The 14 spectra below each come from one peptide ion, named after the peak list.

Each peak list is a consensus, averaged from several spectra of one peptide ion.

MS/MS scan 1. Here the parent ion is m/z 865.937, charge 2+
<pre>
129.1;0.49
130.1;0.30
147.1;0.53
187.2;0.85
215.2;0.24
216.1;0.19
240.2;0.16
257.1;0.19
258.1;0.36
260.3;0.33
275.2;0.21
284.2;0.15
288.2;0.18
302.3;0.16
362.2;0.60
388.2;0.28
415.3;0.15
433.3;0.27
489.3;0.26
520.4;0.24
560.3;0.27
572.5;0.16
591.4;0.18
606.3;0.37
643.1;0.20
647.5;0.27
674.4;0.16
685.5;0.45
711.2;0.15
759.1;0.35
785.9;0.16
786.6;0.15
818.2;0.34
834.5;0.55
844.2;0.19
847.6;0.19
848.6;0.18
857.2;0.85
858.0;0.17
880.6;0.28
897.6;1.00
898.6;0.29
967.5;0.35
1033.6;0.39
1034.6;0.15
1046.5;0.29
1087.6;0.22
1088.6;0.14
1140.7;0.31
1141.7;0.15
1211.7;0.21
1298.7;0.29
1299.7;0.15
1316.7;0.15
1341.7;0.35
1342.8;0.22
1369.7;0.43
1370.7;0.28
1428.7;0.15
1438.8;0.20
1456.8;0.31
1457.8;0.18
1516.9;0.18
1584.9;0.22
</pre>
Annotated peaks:
y1 147.1
y2 275.2
y3 362.2
y4 433.3
y5 520.4
y6 591.4
y9 834.5
y11 1046.5
y13 1316.7
y15 1516.9
y15++ 759.1
b2 215.2
b3 302.3
b6 685.5
b8 897.6
b11 1140.7
b12 1211.7
b12++ 606.3
b13 1298.7
b14 1369.7
b15 1456.8
b16 1584.9
y1-H2O 129.1
b3-H2O 284.2
b8-NH3 880.6
b15-H2O 1438.8
a2 187.2
a15 1428.7
b4 or y4-H2O 415.3
parent-H2O++ 857.2
b8 isotope 898.6
b11 isotope 1141.7
b13 isotope 1299.7
b14 isotope 1370.7
b15 isotope 1457.8
Hits:
- TISINRPDGGEASASQK (prob. 99%)
Monoisotopic mass: 1729.8595 Da | Matched intensity: 64% | Residues whose order the peaks leave open: T1-I2, N5-R6, P7-D8, G9-E11

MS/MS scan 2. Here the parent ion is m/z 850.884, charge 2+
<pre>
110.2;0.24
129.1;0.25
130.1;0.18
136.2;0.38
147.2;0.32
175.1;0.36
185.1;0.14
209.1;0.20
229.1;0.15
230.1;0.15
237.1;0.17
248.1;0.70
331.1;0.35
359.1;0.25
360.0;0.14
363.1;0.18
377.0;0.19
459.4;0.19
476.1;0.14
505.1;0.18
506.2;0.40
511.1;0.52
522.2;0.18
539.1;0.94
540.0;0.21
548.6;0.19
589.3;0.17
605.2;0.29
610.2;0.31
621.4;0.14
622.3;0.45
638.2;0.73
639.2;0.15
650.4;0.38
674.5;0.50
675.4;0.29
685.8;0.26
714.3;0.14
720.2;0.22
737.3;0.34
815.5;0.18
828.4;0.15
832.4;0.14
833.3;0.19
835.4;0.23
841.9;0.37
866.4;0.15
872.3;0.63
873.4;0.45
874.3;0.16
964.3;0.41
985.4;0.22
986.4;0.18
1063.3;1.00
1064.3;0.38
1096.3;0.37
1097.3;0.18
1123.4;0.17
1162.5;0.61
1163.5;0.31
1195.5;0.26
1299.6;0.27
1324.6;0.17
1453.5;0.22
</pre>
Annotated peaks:
y1 147.2
y2 248.1
y3 377.0
y4 506.2
y5 605.2
y7 835.4
y8 964.3
y9 1063.3
y10 1162.5
y11 1299.6
y11++ 650.4
y12++ 685.8
b3 331.1
b5 539.1
b6 638.2
b7 737.3
b8 866.4
b10 1096.3
b11 1195.5
b12 1324.6
b13 1453.5
y1-H2O 129.1
y2-H2O 230.1
y3-H2O 359.1
b5-NH3 522.2
a5 511.1
a6 610.2
y6 or b7-NH3 720.2
parent-H2O++ 841.9
b5 isotope 540.0
b6 isotope 639.2
y9 isotope 1064.3
b10 isotope 1097.3
y10 isotope 1163.5
Hits:
- TNDAHVVEDDVEETK (prob. 99%)
Monoisotopic mass: 1699.7537 Da | Matched intensity: 63% | Residues whose order the peaks leave open: T1-D3

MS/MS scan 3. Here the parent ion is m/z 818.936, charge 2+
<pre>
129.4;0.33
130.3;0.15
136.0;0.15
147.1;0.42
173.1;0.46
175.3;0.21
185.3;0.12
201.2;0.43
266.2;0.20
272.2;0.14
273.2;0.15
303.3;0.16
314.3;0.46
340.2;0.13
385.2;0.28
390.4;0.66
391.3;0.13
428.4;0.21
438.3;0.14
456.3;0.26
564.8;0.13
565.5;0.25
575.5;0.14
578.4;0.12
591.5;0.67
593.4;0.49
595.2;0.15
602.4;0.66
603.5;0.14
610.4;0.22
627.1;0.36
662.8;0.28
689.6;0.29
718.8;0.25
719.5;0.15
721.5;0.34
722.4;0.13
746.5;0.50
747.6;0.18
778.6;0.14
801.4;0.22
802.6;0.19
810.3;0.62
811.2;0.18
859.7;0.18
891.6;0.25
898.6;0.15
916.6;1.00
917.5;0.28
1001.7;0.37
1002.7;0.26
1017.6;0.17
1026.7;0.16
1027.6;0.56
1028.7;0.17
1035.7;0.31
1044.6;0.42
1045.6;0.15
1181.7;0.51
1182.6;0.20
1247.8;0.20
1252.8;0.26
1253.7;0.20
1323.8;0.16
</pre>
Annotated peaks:
y1 147.1
y3 303.3
y4 390.4
y6 602.4
y8 746.5
y9 859.7
y10 916.6
y11 1044.6
y12 1181.7
y12++ 591.5
y13 1252.8
y13++ 627.1
y14 1323.8
b2 201.2
b3 314.3
b4 385.2
b5 456.3
b6 593.4
b7 721.5
b8 778.6
b9 891.6
b11 1035.7
b13 1247.8
y10-H2O 898.6
y11-NH3 1027.6
b5-H2O 438.3
b6-H2O 575.5
b11-H2O 1017.6
a2 173.1
a5 428.4
a6 565.5
parent-H2O++ 810.3
y4 isotope 391.3
y6 isotope 603.5
b7 isotope 722.4
y8 isotope 747.6
y10 isotope 917.5
y11-NH3 isotope 1028.7
y11 isotope 1045.6
y12 isotope 1182.6
y13 isotope 1253.7
Hits:
- SLLAAHQGLGSPDSGVK (prob. 99%)
Monoisotopic mass: 1635.8580 Da | Matched intensity: 75% | Residues whose order the peaks leave open: S1-L2, G10-S11, P12-D13, G15-V16

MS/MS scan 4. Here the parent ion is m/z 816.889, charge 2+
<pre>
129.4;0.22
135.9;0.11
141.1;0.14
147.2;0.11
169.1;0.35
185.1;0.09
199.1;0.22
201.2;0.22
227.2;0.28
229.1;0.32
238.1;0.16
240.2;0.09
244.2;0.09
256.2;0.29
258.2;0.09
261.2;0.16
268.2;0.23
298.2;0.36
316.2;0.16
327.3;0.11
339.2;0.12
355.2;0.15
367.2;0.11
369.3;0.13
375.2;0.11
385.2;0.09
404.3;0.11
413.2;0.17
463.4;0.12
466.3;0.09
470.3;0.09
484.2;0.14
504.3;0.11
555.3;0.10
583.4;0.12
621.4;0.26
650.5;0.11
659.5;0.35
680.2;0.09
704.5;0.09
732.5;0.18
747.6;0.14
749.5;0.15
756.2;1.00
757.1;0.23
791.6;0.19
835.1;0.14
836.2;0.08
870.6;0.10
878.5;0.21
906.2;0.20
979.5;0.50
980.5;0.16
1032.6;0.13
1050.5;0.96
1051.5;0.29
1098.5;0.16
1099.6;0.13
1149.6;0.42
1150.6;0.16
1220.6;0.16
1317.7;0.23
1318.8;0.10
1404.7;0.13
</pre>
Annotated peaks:
y1 147.2
y2 261.2
y4 463.4
y6 621.4
y7 749.5
y8 878.5
y9 979.5
y10 1050.5
y11 1149.6
y12 1220.6
y13 1317.7
y13++ 659.5
y14 1404.7
b2 229.1
b3 316.2
b4 413.2
b5 484.2
b6 583.4
y2-NH3 244.2
y10-H2O 1032.6
b3-H2O 298.2
b5-H2O 466.3
a2 201.2
a4 385.2
a6 555.3
y9 isotope 980.5
y11 isotope 1150.6
y13 isotope 1318.8
Hits:
- VESPAVATEQGTSDNK (prob. 99%)
Monoisotopic mass: 1631.7639 Da | Matched intensity: 49% | Residues whose order the peaks leave open: V1-E2, G11-T12, S13-D14

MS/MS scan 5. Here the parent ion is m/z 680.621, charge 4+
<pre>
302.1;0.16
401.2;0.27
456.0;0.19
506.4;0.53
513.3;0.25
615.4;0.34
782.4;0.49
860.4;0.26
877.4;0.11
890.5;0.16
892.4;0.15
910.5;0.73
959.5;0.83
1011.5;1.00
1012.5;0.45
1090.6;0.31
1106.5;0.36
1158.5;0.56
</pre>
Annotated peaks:
y8 910.5
y8++ 456.0
y9 1011.5
y9++ 506.4
y10 1158.5
y11++ 615.4
b8 860.4
b9 959.5
b10 1106.5
b22+++ 782.4
y8-H2O 892.4
y9 isotope 1012.5
Hits:
- VMSIKPFGVFVDIGAFTEGLVHISR (prob. 90%)
Monoisotopic mass: 2718.4567 Da | Matched intensity: 82% | Residues whose order the peaks leave open: V1-G8, V11-G14, E18-H22, I23-R25

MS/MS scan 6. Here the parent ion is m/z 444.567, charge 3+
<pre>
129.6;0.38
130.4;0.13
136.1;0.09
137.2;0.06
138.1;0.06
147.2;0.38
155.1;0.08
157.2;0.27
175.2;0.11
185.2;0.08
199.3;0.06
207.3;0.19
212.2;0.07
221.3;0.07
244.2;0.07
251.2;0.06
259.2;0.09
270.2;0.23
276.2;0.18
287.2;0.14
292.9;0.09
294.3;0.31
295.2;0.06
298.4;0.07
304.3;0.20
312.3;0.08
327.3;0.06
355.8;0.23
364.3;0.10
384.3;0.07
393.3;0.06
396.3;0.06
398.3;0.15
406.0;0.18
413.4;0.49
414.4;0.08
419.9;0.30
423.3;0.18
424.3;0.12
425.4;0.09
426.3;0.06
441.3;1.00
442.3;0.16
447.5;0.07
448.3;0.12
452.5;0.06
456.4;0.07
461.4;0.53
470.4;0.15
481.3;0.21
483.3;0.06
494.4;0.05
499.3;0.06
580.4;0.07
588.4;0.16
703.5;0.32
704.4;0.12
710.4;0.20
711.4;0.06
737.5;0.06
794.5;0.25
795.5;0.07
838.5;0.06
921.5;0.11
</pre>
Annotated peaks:
y1 147.2
y2 294.3
y3 393.3
y4 494.4
y6 737.5
y7 794.5
y10++ 588.4
b2 304.3
b3 441.3
b3++ 221.3
b5++ 298.4
b6 710.4
b6++ 355.8
b7 838.5
b7++ 419.9
b8++ 470.4
b2-NH3 287.2
b3-H2O 423.3
b8-H2O 921.5
b8-H2O++ 461.4
a3 413.4
a2 or y2-H2O 276.2
b3 isotope 442.3
b6 isotope 711.4
y7 isotope 795.5
Hits:
- RFHPGDQTVFK (prob. 99%)
Monoisotopic mass: 1330.6782 Da | Matched intensity: 56% | Residues whose order the peaks leave open: none

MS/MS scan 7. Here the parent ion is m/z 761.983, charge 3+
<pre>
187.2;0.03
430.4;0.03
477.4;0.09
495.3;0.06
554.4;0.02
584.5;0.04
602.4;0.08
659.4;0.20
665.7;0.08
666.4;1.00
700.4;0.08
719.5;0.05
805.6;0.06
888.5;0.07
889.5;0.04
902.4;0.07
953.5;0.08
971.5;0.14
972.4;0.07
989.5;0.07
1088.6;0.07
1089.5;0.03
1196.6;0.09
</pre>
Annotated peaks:
y6 666.4
y12 1196.6
b7 700.4
b9 902.4
b10 989.5
b10++ 495.3
b11 1088.6
b12++ 602.4
y4-NH3 477.4
b10-H2O 971.5
b10-H2O isotope 972.4
b11 isotope 1089.5
Hits:
- SHAEGAM(+15.99)DSSVDEASAGDGSM(+15.99)LK (prob. 90%)
Monoisotopic mass: 2282.9267 Da | Matched intensity: 73% | Residues whose order the peaks leave open: S1-M7, D8-S9, E13-G17, D18-K23

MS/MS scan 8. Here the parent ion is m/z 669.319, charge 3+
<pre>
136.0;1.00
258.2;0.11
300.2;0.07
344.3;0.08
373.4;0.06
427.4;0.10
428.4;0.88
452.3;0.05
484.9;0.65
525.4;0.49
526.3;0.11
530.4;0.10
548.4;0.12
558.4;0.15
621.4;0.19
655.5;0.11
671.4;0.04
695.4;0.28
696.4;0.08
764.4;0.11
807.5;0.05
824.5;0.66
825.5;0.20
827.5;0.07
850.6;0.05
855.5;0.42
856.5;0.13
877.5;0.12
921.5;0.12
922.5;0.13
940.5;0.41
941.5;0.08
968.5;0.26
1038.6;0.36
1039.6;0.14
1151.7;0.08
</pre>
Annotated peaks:
y4 525.4
y7 824.5
y9 1038.6
y10 1151.7
y15+++ 621.4
b5 558.4
b6 695.4
b7 855.5
b7++ 428.4
b8 968.5
b8++ 484.9
y3-H2O 344.3
y7-NH3 807.5
a5 530.4
a7 827.5
b16-H2O++ or y8-H2O 921.5
y8-NH3 or y15-H2O++ 922.5
Y immonium 136.0
y4 isotope 526.3
b6 isotope 696.4
y7 isotope 825.5
b7 isotope 856.5
y9 isotope 1039.6
Hits:
- SGYIHHC(+57.02)LVDGLEYNTK (prob. 90%)
Monoisotopic mass: 2004.9364 Da | Matched intensity: 82% | Residues whose order the peaks leave open: S1-G2, Y3-H5, V9-D10, G11-E13, Y14-K17

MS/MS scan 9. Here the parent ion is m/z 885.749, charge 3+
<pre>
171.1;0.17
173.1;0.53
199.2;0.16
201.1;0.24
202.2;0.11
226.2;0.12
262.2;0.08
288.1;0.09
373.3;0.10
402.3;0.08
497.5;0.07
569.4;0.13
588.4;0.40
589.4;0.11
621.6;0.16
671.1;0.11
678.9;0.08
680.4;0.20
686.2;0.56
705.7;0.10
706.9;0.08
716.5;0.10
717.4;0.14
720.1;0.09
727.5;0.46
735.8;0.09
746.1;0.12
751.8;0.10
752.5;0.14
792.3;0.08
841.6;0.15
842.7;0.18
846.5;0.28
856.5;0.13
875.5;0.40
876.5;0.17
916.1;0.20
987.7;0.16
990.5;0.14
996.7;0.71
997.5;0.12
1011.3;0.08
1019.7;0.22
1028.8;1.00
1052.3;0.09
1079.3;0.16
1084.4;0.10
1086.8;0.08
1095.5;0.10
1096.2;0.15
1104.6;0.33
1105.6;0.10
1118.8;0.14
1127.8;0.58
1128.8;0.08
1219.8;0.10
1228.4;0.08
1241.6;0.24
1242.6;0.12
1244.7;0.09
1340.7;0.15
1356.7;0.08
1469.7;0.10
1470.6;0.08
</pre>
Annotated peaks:
y2 262.2
y5 588.4
y6 717.4
y8 875.5
y9 990.5
y10 1104.6
y11 1241.6
y11++ 621.6
y12 1340.7
y12++ 671.1
y13 1469.7
y13++ 735.8
y14++ 792.3
y15++ 842.7
y16++ 916.1
y18++ 1028.8
y18+++ 686.2
y19++ 1079.3
y20++ 1127.8
y22++ 1228.4
b2 201.1
b3 288.1
b4 402.3
y3-NH3 373.3
y18-H2O++ 1019.7
a2 173.1
y5 isotope 589.4
y8 isotope 876.5
y10 isotope 1105.6
y11 isotope 1242.6
y13 isotope 1470.6
Hits:
- SISNPTPQM(+15.99)TLEVHNDGTEPTQSR (prob. 99%)
Monoisotopic mass: 2654.2242 Da | Matched intensity: 59% | Residues whose order the peaks leave open: S1-I2, P7-Q8, G17-T18, P20-Q22, S23-R24

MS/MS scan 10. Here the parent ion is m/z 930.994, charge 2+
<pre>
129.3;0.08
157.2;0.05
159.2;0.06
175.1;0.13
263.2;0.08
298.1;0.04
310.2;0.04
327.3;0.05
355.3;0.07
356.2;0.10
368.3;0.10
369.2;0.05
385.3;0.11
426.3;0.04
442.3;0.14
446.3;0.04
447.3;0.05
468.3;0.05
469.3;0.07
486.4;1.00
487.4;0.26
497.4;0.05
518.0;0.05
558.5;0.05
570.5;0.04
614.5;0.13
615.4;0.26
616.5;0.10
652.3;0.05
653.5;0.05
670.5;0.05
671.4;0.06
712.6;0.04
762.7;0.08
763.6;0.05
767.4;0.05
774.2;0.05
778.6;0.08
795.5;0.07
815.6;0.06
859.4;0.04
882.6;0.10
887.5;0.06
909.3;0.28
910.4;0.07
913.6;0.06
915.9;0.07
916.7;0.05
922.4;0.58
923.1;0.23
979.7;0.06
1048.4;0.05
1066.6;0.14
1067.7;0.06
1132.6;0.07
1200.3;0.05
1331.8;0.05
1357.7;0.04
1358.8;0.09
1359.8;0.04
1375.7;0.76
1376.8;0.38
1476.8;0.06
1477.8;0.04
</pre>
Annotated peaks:
y1 175.1
y3 385.3
y4 486.4
y7 795.5
y8 882.6
y10 1132.6
b9 979.7
b10 1066.6
b13 1375.7
b14 1476.8
y1-H2O 157.2
y3-NH3 368.3
y4-H2O 468.3
y4-NH3 469.3
y11-H2O++ 614.5
b7-NH3 712.6
b13-H2O 1357.7
b13-NH3 1358.8
a1 129.3
parent-H2O++ 922.4
y4 isotope 487.4
b10 isotope 1067.7
b13-NH3 isotope 1359.8
b13 isotope 1376.8
b14 isotope 1477.8
Hits:
- RTTLSGISYSPPDTPLR (prob. 90%)
Monoisotopic mass: 1859.9741 Da | Matched intensity: 61% | Residues whose order the peaks leave open: R1-I7, S8-Y9, P11-D13, P15-L16

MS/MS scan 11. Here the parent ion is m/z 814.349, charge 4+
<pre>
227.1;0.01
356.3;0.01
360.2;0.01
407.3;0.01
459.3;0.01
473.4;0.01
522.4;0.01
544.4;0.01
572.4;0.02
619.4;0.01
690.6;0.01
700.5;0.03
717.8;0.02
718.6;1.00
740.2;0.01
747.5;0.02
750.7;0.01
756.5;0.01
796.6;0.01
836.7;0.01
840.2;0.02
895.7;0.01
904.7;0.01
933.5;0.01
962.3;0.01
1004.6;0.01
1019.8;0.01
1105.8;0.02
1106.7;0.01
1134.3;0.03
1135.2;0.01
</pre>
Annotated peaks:
y16++ 840.2
y20+++ 718.6
y22++ 1134.3
Hits:
- SGPEETEEEGGDDDESIVHHTASVGDEEGLK (prob. 90%)
Monoisotopic mass: 3253.3655 Da | Matched intensity: 73% | Residues whose order the peaks leave open: S1-E9, D12-E15, S16-K31

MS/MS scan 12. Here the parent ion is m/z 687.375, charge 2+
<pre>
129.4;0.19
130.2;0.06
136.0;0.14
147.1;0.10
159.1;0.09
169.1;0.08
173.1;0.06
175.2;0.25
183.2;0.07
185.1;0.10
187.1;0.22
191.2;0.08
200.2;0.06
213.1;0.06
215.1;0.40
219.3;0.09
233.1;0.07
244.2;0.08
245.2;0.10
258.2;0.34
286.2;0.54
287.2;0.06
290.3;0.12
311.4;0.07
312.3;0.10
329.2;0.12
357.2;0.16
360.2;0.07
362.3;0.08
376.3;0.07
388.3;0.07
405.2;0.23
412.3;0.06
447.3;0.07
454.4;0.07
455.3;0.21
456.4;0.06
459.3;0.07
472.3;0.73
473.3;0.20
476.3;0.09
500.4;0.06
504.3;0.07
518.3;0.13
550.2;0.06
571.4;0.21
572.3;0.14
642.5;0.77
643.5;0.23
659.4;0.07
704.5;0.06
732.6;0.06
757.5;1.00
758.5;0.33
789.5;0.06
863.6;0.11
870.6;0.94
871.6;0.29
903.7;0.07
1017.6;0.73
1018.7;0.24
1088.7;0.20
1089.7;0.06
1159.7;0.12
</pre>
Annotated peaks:
y1 175.2
y4 472.3
y5 571.4
y6 642.5
y7 757.5
y8 870.6
y9 1017.6
y10 1088.7
y11 1159.7
b2 215.1
b3 286.2
b4 357.2
b5 504.3
b7 732.6
y4-H2O 454.4
y4-NH3 455.3
a2 187.1
a3 258.2
a4 329.2
a5 476.3
a7 704.5
y4-NH3 isotope 456.4
y4 isotope 473.3
y6 isotope 643.5
y7 isotope 758.5
y8 isotope 871.6
y9 isotope 1018.7
y10 isotope 1089.7
Hits:
- VDAAFLDAVPSLR (prob. 99%)
Monoisotopic mass: 1372.7351 Da | Matched intensity: 73% | Residues whose order the peaks leave open: V1-D2, P10-L12

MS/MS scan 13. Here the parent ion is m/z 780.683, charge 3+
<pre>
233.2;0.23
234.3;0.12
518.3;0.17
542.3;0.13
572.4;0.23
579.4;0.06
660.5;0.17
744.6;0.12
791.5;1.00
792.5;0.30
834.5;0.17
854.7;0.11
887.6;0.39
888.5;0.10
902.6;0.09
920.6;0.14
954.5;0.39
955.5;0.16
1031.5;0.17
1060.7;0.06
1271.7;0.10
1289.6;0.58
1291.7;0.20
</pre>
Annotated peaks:
y7 791.5
y8 954.5
b5 572.4
b8 887.6
b12 1289.6
b12-H2O 1271.7
a7 744.6
y7 isotope 792.5
b8 isotope 888.5
y8 isotope 955.5
Hits:
- TRSNISLDGDDDPYSGNQTER (prob. 90%)
Monoisotopic mass: 2339.0262 Da | Matched intensity: 65% | Residues whose order the peaks leave open: T1-I5, S6-D8, G9-D12, S15-R21

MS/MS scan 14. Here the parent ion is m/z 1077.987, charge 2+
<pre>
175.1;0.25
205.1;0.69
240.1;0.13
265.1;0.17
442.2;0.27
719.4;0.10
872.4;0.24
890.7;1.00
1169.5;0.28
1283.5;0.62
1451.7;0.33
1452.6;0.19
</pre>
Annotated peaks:
y1 205.1
y9 872.4
b2 265.1
b9 1169.5
b10 1283.5
b12 1451.7
b12 isotope 1452.6
Hits:
- TYWGFTHFENPAQGAVGSW (prob. 90%)
Monoisotopic mass: 2153.9595 Da | Matched intensity: 59% | Residues whose order the peaks leave open: T1-Y2, W3-E9, P11-A12, Q13-S18

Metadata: Organism of origin: Zea mays. Fragmentation mode: HCD. Expect fragment mass errors of up to 0.5 m/z.